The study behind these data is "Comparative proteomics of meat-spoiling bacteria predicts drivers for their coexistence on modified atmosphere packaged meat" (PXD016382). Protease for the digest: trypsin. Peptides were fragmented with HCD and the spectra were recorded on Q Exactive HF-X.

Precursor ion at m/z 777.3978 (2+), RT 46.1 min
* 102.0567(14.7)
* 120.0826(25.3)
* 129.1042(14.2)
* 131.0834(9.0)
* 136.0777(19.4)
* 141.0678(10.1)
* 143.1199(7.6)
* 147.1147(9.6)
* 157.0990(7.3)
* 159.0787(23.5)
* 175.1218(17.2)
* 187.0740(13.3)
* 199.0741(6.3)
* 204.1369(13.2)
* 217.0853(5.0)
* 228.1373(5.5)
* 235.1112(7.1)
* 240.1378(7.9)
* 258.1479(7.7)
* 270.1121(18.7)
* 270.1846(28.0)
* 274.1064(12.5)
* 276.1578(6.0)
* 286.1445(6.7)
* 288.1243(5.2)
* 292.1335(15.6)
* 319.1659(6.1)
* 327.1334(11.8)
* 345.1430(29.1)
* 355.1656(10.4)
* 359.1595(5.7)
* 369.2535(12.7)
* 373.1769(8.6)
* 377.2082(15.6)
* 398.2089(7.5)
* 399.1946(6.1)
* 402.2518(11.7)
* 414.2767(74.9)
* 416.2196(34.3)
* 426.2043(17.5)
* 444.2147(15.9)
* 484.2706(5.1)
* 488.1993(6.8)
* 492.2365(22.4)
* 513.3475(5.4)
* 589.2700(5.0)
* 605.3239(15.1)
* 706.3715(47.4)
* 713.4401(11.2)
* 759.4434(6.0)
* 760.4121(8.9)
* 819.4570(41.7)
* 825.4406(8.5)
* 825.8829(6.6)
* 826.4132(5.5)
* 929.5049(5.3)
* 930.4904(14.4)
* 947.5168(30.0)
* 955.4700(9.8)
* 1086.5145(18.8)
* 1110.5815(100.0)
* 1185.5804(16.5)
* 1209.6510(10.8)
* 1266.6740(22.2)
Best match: ASEGVYQITLDTEK (prob. 99%)
PTMs: none
Precursor mass error: +12.2 ppm
Intensity explained: 65%
Cleavages seen: 12 of 13
Protein's organism: Carnobacterium divergens
Observed mass: 1552.781 Da
Order not fixed by the main ion series: A1-S2
Identified fragments:
102.0567: imm E
129.1042: y1-H2O
131.0834: a2
136.0777: imm Y
141.0678: b2-H2O
147.1147: y1
157.0990: int(GV)
159.0787: b2
187.0740: int(EG)
199.0741: int(SE-H2O)
217.0853: int(SE)
258.1479: y2-H2O
270.1121: b3-H2O
274.1064: int(SEG)
276.1578: y2
286.1445: int(EGV)
288.1243: b3
292.1335: int(YQ)
327.1334: b4-H2O
345.1430: b4
373.1769: int(SEGV)
377.2082: y3
416.2196: a5
426.2043: b5-H2O
444.2147: b5
492.2365: y4
589.2700: b6-H2O
605.3239: y5
706.3715: y6
819.4570: y7
929.5049: y8-H2O
930.4904: y8-NH3
947.5168: y8
1110.5815: y9
1209.6510: y10
1266.6740: y11